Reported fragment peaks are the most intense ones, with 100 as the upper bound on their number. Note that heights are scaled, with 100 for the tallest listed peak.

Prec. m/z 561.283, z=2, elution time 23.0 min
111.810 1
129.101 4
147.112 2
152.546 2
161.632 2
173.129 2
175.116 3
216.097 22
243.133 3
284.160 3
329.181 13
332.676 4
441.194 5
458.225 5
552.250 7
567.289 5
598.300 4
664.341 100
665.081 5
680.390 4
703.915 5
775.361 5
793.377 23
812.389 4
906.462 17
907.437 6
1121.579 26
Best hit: TNLEPGTAYR, 99%
Formula: C48H76N14O17 | Share of listed intensity explained: 73% | Taxon: Drosophila melanogaster
Peaks accounted for:
664.341 y6+
793.377 y7+
216.097 b2+
906.462 y8+
329.181 b3+
458.225 b4+
775.361 y7-H2O+
567.289 y5+
441.194 b4-NH3+
332.676 y6++
243.133 LE internal
175.116 y1+

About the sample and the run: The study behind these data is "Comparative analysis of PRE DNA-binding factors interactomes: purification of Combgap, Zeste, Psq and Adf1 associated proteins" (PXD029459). Source organism: Drosophila melanogaster. Sample conditions: strain: S2 cells; material: nuclear extract; extract: immunoprecipitation eluate. Proteins were proteolysed with trypsin. Spectra were acquired on Orbitrap Fusion Lumos.